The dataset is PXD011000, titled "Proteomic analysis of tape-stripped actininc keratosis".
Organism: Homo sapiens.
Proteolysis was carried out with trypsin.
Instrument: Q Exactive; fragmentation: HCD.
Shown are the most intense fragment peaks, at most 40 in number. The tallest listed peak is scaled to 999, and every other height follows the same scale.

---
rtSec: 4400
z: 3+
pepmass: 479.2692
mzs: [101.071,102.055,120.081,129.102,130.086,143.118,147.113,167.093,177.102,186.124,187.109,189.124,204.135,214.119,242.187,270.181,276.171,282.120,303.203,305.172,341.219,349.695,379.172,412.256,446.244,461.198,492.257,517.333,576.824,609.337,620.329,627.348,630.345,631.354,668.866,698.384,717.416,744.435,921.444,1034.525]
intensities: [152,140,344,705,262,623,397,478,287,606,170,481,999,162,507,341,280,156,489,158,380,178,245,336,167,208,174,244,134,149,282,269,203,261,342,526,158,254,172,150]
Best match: VPSH(cam)LQAETLVGK
How sure: moderate
Fragment ions:
147.113 y(1)
204.135 y(2)
303.203 y(3)
517.333 y(5)
717.416 y(7)
576.824 y(10)(2+)
668.866 y(12)(2+)
446.244 y(12)(3+)
129.102 y(1)-H2O
130.086 y(1)-NH3
186.124 y(2)-H2O
187.109 y(2)-NH3
270.181 internal-LVG
379.172 internal-PSH(cam)
492.257 internal-PSH(cam)L
101.071 Imm-Q
102.055 Imm-E